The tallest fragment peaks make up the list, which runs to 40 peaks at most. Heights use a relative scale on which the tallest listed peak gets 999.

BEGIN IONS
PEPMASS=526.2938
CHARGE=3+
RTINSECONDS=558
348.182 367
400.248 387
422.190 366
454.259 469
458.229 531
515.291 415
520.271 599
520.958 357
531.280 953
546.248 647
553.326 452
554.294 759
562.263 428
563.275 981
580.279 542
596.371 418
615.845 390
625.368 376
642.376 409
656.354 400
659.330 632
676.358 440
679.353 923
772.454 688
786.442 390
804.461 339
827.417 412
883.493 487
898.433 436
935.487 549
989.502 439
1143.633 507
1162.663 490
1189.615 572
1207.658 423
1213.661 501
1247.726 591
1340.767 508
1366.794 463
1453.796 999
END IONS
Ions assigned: {"y3 +KNS": 348.182, "y5 +SQ": 563.275, "y6 +I": 676.358, "y7 +K": 804.461, "y8 +M": 935.487, "b6": 642.376, "y4-H2O": 458.229, "y5-NH3": 546.248, "y6-NH3": 659.330, "y7-H2O": 786.442, "y9-NH3": 989.502, "y11-NH3": 1189.615, "b4-H2O": 454.259, "b5-H2O": 553.326, "b8-H2O": 883.493, "b12-NH3": 1340.767, "b13-H2O": 1453.796}
Top candidate: ELKTVAMKISQKNS [90%]
Precursor error: -3.7 ppm
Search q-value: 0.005
Precursor neutral mass: 1575.860 Da

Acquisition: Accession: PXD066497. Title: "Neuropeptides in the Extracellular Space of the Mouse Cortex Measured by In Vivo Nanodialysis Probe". This one is from Mus musculus. No protease was used to prepare these peptides. Measured on timsTOF Pro.